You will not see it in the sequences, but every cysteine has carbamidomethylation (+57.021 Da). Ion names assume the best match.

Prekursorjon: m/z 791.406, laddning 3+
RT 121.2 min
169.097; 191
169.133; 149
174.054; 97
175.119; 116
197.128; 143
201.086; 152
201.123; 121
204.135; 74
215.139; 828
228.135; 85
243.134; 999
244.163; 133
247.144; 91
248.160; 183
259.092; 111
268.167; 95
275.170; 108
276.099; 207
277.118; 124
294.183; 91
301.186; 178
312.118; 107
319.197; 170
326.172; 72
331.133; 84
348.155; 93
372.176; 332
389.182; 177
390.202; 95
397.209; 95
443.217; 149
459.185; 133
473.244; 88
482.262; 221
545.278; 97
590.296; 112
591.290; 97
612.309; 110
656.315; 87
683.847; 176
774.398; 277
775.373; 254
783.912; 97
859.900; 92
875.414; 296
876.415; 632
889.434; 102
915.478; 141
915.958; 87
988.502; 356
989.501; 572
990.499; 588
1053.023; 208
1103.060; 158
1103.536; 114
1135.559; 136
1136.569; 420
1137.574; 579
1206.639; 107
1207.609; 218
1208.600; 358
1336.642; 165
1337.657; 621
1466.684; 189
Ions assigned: {"b2": 169.097, "y2": 204.135, "b3": 268.167, "y3": 275.170, "b4": 397.209, "b12-H2O 2+": 656.315, "y12 2+": 683.847, "y14 2+": 783.912, "b8-H2O": 889.434, "y17 2+": 988.502, "y18 2+": 1053.023}
Likeliest peptide: APVEFYVTVHGEQYHVQIAGK [high]
Molecular formula: C110H162N28O31; Calculated monoisotopic mass: 2371.1961 Da; Bonds covered: 7 of 20; Source protein: Oxaloacetate decarboxylase alpha chain (oadA, O67544); Residues: 469-489

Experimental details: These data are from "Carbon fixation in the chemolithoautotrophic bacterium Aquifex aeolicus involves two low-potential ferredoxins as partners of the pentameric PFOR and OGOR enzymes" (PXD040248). Sample source (organism): Aquifex aeolicus. Cells lysed, total soluble and membrane proteins solubilised in 5% SDS, trypsin digested on S-Trap micro columns; nano-LC C18 (EASY-spray) on Q Exactive Plus, top-10 data-dependent acquisition, Proteome Discoverer/Sequest search. Conditions of this sample: strain: VF5; material: cells; medium: SME mineral medium with thiosulfate under H2/CO2; time: late exponential phase; extract: total protein extract (5% SDS), S-Trap digestion. The peptides result from digestion with trypsin. Fragmentation used: HCD.